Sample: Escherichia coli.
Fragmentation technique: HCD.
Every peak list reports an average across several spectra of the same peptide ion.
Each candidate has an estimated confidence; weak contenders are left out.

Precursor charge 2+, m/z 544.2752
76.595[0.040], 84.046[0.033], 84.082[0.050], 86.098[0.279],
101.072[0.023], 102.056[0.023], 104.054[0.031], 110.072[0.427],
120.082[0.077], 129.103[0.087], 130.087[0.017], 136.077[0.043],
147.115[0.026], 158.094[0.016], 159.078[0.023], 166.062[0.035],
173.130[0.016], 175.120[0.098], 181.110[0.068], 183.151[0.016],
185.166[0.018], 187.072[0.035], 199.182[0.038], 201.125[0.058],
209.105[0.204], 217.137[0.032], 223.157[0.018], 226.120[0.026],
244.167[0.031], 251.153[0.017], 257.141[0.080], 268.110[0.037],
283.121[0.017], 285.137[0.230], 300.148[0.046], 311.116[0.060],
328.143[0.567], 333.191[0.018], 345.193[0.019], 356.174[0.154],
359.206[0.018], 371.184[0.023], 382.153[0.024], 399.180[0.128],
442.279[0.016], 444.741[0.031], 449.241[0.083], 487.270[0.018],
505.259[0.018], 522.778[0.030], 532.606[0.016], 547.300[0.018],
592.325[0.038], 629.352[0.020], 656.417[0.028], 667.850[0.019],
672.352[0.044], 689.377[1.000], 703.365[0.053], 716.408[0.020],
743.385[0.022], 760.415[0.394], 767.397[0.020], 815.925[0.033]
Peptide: [Carbamyl]-FHAPGGFGVR 0.99
PTMs: carbamylation on the N-terminus; Chemical formula: C50H70N16O12; Matched intensity: 63%; Stretches of unproven order: G5-V9
Fragment annotation: {"imm(H)": 110.072, "imm(F)": 120.082, "y1-NH3": 158.094, "y1": 175.120, "internal HA-CO": 181.110, "internal HA": 209.105, "internal APG": 226.120, "a2": 300.148, "b2": 328.143, "y7^2+": 345.193, "a3": 371.184, "b3": 399.180, "y9^2+": 449.241, "y6": 592.325, "y7-NH3": 672.352, "y7": 689.377, "y8-NH3": 743.385, "y8": 760.415}